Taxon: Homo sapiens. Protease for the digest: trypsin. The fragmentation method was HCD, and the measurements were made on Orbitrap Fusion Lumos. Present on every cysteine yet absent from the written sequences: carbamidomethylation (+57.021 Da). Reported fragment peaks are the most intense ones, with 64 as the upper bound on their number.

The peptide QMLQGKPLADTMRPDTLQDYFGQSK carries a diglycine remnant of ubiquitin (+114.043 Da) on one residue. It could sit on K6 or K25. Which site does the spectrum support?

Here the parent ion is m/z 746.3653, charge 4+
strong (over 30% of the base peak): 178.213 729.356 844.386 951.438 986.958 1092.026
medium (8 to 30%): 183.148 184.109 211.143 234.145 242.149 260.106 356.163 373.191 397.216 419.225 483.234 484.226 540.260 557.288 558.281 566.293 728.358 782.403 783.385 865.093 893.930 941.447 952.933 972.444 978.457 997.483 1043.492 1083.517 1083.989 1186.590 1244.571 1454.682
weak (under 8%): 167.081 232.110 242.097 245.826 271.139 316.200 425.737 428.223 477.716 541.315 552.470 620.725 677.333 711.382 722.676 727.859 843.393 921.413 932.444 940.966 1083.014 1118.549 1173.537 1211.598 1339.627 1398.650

A modification at K6 accounts for y(7) at 844.386, y(16)(2+) at 951.438 and y(17)(2+) at 986.958, whereas one at K25 does not. Localized to K6: QMLQGK(+114.04)PLADTMRPDTLQDYFGQSK.

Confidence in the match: almost certain, 99%
Interpreted peaks: 183.148 int PL-CO | 211.143 int PL | 232.110 a(2) | 234.145 y(2) | 242.097 b(2)-H2O | 242.149 int LQ | 260.106 b(2) | 356.163 b(3)-NH3 | 373.191 b(3) | 397.216 int GK(+114.04)P | 419.225 y(4) | 428.223 int QGK(+114.04) | 477.716 y(8)-H2O(2+) | 483.234 b(4)-H2O | 484.226 b(4)-NH3 | 540.260 b(5)-H2O | 566.293 y(5) | 728.358 y(19)(3+) | 729.356 y(6) | 782.403 b(6)-H2O | 783.385 b(6)-NH3 | 843.393 y(14)(2+) | 844.386 y(7) | 893.930 y(15)(2+) | 940.966 b(16)-NH3(2+) | 951.438 y(16)(2+) | 972.444 y(8) | 978.457 y(17)-NH3(2+) | 986.958 y(17)(2+) | 1043.492 y(18)(2+) | 1083.014 y(19)-H2O(2+) | 1083.517 y(19)-NH3(2+) | 1092.026 y(19)(2+) | 1118.549 b(19)-H2O(2+) | 1398.650 y(12)